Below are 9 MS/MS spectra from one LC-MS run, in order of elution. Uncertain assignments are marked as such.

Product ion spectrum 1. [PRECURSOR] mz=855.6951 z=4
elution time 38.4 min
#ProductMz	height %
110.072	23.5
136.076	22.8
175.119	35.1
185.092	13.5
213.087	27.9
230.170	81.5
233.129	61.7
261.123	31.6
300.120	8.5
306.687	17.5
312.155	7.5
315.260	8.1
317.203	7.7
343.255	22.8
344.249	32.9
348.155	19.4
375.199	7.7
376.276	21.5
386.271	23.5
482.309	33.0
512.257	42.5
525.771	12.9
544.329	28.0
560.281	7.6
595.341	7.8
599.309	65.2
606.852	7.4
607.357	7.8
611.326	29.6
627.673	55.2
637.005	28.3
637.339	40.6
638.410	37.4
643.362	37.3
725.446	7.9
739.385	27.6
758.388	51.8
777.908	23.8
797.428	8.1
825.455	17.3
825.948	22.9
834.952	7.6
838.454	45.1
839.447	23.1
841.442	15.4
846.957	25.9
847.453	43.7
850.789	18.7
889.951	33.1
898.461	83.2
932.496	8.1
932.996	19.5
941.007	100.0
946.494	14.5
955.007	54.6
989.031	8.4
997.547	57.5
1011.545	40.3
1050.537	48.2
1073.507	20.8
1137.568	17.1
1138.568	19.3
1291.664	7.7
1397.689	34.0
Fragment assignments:
898.46  b13 2+
230.17  intact tag
599.31  b13 3+
233.13  internal-PY-CO
955.01  b14 2+
1050.54  y9
838.45  y7
512.26  y4
637.34  b14 3+ 13C
1011.55  b15 2+
175.12  y1
1397.69  y12
889.95  b13-NH3 2+
261.12  internal-PY
611.33  y5
637.01  b14 3+
213.09  internal-PD
739.39  y6
110.07  Imm-H
386.27  b1
136.08  Imm-Y
348.16  internal-PYS
1138.57  y10 13C
306.69  b3 2+
1137.57  y10
841.44  b12 2+
946.49  b14-NH3 2+
185.09  internal-SP
525.77  y9 2+
300.12  internal-SPD
725.45  b4
595.34  b3-NH3
375.20  y3
560.28  y10-H2O 2+
312.16  internal-PDV
Best match: [+229.1629]-RPEIPTEQSREENLIPYSPDVQVHAER selected as M+1
How sure: 0.99
Calculated mass: 3417.7480 Da
Backbone bonds with an ion: 15 of 26
Protein: ER membrane protein complex subunit 1 (Emc1, Q8C7X2)
Neutral mass: 3418.751 Da (M+1 peak)

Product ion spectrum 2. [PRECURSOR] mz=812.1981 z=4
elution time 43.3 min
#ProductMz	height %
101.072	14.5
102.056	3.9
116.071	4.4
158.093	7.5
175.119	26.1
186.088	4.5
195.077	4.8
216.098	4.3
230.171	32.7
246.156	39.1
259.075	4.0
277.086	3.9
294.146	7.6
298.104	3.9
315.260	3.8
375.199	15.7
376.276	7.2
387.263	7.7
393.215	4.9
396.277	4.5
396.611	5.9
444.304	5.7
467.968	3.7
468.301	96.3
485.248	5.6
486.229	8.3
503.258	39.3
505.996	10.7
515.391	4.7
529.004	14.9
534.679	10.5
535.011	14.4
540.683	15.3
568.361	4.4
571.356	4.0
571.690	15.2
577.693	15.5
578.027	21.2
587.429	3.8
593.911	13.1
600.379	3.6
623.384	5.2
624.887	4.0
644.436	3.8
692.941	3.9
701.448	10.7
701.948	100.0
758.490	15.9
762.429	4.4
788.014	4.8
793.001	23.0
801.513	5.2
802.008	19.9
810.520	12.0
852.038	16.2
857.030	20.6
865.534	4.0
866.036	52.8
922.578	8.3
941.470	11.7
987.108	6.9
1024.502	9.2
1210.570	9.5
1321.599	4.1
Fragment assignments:
701.95  b6 2+
468.30  b6 3+
866.04  b9 2+
503.26  y4
246.16  y2
230.17  intact tag
175.12  y1
793.00  b8-H2O 2+
578.03  b9 3+ 13C
857.03  b9-H2O 2+
802.01  b8 2+
758.49  b7 2+
375.20  y3
577.69  b9 3+
101.07  Imm-Q
535.01  b8 3+
593.91  b4 2+
941.47  y8
506.00  b7 3+
1210.57  y11-CH4SO
1024.50  y9-CH4SO
922.58  b10 2+
486.23  y4-NH3
158.09  y1-NH3
396.61  b4 3+ 13C
485.25  y4-H2O
186.09  internal-QG
396.28  b4 3+
216.10  internal-SQ
259.08  internal-EM[+15.9949]-H2O
277.09  internal-EM[+15.9949]
692.94  b6-H2O 2+
102.06  Imm-E
644.44  b5 2+
587.43  b1
Best match: [+229.1629]-K[+229.1629]K[+229.1629]LETDISQIQGEM[+15.9949]ED[-18.0106]IVQEAR
How sure: 0.75
Other contenders: [+229.1629]-K[+229.1629]K[+229.1629]LETDISQIQGEM[+15.9949]E[-18.0106]DIVQEAR, 0.10
Neutral mass: 3244.763 Da

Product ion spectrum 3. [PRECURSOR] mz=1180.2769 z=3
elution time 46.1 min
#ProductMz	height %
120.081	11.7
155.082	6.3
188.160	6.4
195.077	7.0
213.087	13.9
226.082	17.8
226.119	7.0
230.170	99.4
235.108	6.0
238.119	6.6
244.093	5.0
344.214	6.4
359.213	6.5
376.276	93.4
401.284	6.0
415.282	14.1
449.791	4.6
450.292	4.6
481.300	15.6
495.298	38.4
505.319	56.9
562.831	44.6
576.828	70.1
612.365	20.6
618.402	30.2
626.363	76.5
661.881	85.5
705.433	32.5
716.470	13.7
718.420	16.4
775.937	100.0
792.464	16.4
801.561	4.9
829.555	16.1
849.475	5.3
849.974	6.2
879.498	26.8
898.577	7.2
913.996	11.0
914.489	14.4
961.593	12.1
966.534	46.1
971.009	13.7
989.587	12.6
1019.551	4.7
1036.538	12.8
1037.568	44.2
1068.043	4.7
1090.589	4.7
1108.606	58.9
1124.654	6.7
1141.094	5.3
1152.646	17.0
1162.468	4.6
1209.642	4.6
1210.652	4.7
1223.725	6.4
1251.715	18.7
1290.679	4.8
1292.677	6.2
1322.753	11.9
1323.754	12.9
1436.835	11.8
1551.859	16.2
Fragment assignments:
775.94  b9 2+
230.17  intact tag
376.28  y1
661.88  b7 2+
626.36  b6 2+
576.83  b5 2+
1108.61  y9
505.32  y2
966.53  y7
1037.57  y8
495.30  b4 2+
705.43  y4
618.40  y3
879.50  y6
1251.72  b6
1152.65  b5
792.46  y5
718.42  b8 2+
829.56  b3
415.28  b3 2+
716.47  b2
1323.75  b7 13C
989.59  b4
961.59  a4
1322.75  b7
120.08  Imm-F
1124.65  a5
359.21  b1
344.21  y4-H2O 2+
1223.73  a6
849.97  b10 2+ 13C
849.48  b10 2+
801.56  a3
1090.59  y9-H2O
1019.55  y8-H2O
1210.65  y10 13C
1209.64  y10
Best match: [+229.1629]-EK[+229.1629]LC[+57.0215]YVALDFE[+14.0157]QE[+14.0157]M[+15.9949]ATAASSSSLEK[+229.1629]
How sure: 0.70
Neutral mass: 3537.809 Da

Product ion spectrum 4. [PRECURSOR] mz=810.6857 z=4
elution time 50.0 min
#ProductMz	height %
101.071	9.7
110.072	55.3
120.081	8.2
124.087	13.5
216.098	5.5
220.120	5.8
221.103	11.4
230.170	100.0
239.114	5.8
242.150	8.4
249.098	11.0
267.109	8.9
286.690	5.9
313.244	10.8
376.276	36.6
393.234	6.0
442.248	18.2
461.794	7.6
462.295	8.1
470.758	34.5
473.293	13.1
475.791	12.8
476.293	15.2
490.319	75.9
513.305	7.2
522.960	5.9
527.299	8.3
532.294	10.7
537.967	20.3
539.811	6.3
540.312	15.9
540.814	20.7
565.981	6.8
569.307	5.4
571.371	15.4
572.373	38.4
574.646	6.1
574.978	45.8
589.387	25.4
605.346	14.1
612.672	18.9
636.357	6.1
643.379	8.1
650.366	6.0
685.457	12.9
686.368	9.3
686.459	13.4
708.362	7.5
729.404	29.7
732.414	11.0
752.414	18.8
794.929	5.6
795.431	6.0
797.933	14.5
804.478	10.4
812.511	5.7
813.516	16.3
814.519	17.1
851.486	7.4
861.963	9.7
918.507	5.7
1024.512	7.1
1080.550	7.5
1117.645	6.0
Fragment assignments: none made
Best match: unidentified
Neutral mass: 3238.714 Da

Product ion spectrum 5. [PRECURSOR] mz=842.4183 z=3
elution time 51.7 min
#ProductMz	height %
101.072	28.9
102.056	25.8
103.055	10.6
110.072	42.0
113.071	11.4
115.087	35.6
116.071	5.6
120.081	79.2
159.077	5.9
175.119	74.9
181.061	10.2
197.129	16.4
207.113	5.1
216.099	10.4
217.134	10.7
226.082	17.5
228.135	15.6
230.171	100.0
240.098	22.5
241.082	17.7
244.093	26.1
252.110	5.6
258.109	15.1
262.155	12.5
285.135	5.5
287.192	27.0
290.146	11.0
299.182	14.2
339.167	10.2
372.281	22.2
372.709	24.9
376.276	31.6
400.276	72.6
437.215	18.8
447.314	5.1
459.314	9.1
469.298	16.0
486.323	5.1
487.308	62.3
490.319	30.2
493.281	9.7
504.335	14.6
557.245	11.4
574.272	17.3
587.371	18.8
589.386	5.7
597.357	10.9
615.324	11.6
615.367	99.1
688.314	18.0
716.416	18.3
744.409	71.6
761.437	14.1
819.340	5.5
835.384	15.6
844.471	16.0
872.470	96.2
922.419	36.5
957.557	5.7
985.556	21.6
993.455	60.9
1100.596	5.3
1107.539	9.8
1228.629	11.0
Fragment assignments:
230.17  intact tag
615.37  b4
872.47  b6
120.08  Imm-F
175.12  y1
400.28  b2
744.41  b5
487.31  b3
993.46  y8
110.07  Imm-H
922.42  y7
101.07  Imm-Q
287.19  b1
102.06  Imm-E
240.10  internal-QE-H2O
372.28  a2
985.56  b7
437.22  y3
587.37  a4
716.42  a5
688.31  y5
574.27  y4
469.30  b3-H2O
844.47  a6
835.38  y6
258.11  internal-QE
557.25  y4-NH3
290.15  y2
597.36  b4-H2O
216.10  internal-SQ
459.31  a3
159.08  internal-AS
957.56  a7
252.11  internal-NH
285.14  internal-HF
Best match: [+229.1629]-GLSQEQLN[+0.9840]EFRASFNHFDR
How sure: 0.85
Calculated mass: 2524.2298 Da
Precursor error: +1.3 ppm
Backbone bonds with an ion: 15 of 18
Protein: Alpha-actinin-3 (Actn3, O88990)
Neutral mass: 2524.233 Da

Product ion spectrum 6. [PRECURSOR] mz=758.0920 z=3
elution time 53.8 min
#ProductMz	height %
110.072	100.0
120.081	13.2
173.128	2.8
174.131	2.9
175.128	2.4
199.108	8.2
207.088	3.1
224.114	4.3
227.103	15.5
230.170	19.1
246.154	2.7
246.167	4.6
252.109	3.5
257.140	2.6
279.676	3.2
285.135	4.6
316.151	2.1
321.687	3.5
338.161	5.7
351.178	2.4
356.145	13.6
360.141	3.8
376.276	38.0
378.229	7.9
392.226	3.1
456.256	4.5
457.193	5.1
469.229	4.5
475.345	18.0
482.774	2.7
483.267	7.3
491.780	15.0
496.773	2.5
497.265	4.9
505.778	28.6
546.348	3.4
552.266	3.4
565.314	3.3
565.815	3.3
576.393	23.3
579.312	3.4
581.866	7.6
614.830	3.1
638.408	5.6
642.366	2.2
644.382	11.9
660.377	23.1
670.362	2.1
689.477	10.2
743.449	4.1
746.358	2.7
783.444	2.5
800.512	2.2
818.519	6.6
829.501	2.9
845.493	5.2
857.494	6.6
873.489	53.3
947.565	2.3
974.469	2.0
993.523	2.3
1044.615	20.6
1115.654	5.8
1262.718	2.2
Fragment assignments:
110.07  Imm-H
376.28  y1
505.78  b7 2+
576.39  y3
1044.62  y7
230.17  intact tag
475.35  y2
227.10  internal-PE
356.15  internal-PEE
120.08  Imm-F
644.38  b4
689.48  y4
199.11  internal-PE-CO
818.52  y5
857.49  b6
1115.65  y8
497.27  b7-NH3 2+
469.23  internal-PEEL
743.45  b5
579.31  b8 2+
614.83  b9 2+
829.50  a6
496.77  b7-H2O 2+
947.57  y6
993.52  b7-NH3
1262.72  y9
800.51  y5-H2O
316.15  internal-SLD
Best match: [+229.1629]-VSLDVNH[+15.9949]FAPEELTVK[+229.1629]
How sure: 0.70
Neutral mass: 2271.254 Da

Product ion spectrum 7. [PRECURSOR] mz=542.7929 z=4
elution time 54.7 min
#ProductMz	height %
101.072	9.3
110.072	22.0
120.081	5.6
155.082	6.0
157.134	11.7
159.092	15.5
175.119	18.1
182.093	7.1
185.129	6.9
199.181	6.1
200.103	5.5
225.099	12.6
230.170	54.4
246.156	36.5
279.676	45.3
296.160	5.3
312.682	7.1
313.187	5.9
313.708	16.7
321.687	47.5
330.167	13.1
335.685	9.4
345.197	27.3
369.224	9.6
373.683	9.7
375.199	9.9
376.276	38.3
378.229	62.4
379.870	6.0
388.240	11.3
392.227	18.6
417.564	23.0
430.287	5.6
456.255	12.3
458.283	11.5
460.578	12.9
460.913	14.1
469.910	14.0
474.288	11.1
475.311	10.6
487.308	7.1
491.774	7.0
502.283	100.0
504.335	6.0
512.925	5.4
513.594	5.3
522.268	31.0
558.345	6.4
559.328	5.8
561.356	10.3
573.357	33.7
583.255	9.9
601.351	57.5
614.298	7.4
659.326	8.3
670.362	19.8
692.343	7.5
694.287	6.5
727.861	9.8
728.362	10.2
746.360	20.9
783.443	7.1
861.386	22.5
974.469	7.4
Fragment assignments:
502.28  b3
601.35  b4
230.17  intact tag
376.28  y1
573.36  a4
159.09  Imm-W
388.24  b2
474.29  a3
561.36  y3
728.36  y11 2+ 13C
727.86  y11 2+
101.07  Imm-Q
692.34  y10 2+
614.30  y8 2+
487.31  y2-NH3
504.34  y2
Best match: [+229.1629]-GTNVIAGVWLEEAGQK[+229.1629], carrying a calcium ion in place of two protons (+37.947 Da) at an undetermined site
How sure: 0.90
Protein: Plectin (Plec, Q9QXS1)
Neutral mass: 2167.142 Da

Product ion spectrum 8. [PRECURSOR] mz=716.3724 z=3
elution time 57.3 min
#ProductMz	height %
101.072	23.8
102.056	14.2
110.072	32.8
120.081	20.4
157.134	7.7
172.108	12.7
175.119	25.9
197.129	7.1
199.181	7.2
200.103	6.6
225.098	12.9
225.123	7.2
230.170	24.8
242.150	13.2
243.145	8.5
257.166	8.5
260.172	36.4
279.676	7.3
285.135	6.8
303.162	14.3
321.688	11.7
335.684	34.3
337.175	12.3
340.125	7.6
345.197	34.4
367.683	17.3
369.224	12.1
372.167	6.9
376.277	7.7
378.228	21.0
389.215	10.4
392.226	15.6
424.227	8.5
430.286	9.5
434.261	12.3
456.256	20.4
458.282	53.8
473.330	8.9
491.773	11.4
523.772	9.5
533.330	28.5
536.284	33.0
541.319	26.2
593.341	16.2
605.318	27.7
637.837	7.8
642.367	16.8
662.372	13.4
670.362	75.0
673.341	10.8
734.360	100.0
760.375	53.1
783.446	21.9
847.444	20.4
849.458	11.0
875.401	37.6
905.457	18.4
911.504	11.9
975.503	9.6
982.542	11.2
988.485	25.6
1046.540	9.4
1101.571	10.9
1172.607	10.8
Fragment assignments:
734.36  b4
670.36  b4-CH4SO
458.28  b2
760.38  y6
875.40  y7
345.20  b1
536.28  y4
110.07  Imm-H
605.32  b3
541.32  b3-CH4SO
175.12  y1
988.49  y8
230.17  intact tag
101.07  Imm-Q
783.45  b5-CH4SO
120.08  Imm-F
847.44  b5
102.06  Imm-E
242.15  internal-LQ
225.10  internal-SH
172.11  internal-QA-CO
337.18  y5 2+
911.50  b6-CH4SO
982.54  b7-CH4SO
1101.57  y9
673.34  y5
1172.61  y10
389.22  y3
975.50  b6
430.29  a2
1046.54  b7
340.13  internal-DSH
372.17  internal-SHF
285.14  internal-HF
200.10  internal-QA
Best match: [+229.1629]-DLM[+15.9949]ELQALIDSHFE[+14.0157]AR
How sure: 0.50
Other contenders: [+229.1629]-DLM[+15.9949]ELQALIDSHFEAR[+14.0157], 0.35
Protein: Troponin T, fast skeletal muscle (Tnnt3, Q9QZ47)
Neutral mass: 2146.095 Da

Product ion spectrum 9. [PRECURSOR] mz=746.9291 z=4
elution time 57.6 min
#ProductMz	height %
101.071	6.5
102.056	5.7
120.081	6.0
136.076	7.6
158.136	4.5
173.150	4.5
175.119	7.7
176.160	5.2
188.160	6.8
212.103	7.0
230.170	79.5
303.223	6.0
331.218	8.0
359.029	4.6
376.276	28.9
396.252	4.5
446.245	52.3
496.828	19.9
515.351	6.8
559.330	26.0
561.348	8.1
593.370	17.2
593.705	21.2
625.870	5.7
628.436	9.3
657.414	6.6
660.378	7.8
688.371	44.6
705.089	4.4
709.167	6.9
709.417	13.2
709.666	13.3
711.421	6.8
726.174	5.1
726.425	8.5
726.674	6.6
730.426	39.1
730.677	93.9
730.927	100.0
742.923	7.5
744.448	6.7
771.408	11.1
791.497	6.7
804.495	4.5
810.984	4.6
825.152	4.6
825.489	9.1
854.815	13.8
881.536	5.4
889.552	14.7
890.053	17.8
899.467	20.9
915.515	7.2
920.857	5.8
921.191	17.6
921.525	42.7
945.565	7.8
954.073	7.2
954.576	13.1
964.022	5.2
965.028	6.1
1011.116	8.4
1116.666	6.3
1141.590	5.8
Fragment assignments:
730.93  prec-CH4SO 4+ 13C2
730.68  prec-CH4SO 4+ 13C
230.17  intact tag
446.25  b2
688.37  b4
730.43  prec-CH4SO 4+
376.28  y1
559.33  b3
593.71  y11 3+ 13C
899.47  b6-CH4SO
496.83  y6 2+
890.05  y11 2+ 13C
593.37  y11 3+
889.55  y11 2+
954.58  y12 2+ 13C
771.41  b5-CH4SO
628.44  y3-NH3
561.35  y7 2+
331.22  b1
945.57  y12-NH3 2+
660.38  a4
136.08  Imm-Y
954.07  y12 2+
515.35  y2-NH3
791.50  y4-NH3
657.41  internal-EGLK[+229.1629]
101.07  Imm-Q
303.22  a1
1141.59  b8-CH4SO
102.06  Imm-E
625.87  y8 2+
396.25  y4-NH3 2+
804.50  y9 2+
Best match: [+229.1629]-TDLEM[+15.9949]QIEGLK[+229.1629]EELAYLRK[+229.1629] selected as M+2
How sure: 0.90
Calculated mass: 2981.6716 Da
Backbone bonds with an ion: 11 of 18
Neutral mass: 2983.687 Da (M+2 peak)

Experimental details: In terms of species, the sample is from Mus musculus. Conditions of this sample: strain: C57BL/6 background; material: tibialis anterior muscle; health: mixed: healthy and Duchenne muscular dystrophy models; time: 80 weeks of age; multiplexed genotypes: wild type, mdx, mdx52 (3 mice each); fraction: IEF fraction 58. The peptides come from proteins digested with trypsin. Fragmentation: HCD; instrument: Q Exactive.